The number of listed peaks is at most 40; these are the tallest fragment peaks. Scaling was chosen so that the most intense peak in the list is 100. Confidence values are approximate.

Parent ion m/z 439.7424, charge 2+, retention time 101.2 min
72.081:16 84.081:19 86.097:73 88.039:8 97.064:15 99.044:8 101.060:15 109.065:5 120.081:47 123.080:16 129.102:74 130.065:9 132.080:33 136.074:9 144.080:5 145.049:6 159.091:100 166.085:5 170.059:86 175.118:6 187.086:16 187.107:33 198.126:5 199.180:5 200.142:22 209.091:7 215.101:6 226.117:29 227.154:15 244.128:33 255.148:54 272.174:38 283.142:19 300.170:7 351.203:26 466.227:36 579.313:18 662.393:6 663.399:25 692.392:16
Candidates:
1) WLIDKGF, probability 99%
PTMs: none; Monoisotopic mass: 877.4698 Da; Matched intensity: 40%; Cleavages seen: 5 of 6; Protein's organism: Mytilus edulis
Marked peaks: 84.081: K-NH3 immonium; 86.097: L/I immonium; 88.039: D immonium; 120.081: F immonium; 159.091: W immonium; 166.085: y1; 272.174: a2; 300.170: b2; 351.203: y3; 466.227: y4; 579.313: y5; 692.392: y6

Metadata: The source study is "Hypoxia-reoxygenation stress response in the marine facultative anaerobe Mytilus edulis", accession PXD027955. The sample comes from Mytilus edulis. The sample: material: digestive gland mitochondria; extract: phosphoprotein enrichment; treatment: normoxic control. Digestion enzyme: trypsin. MS/MS acquired on Q Exactive.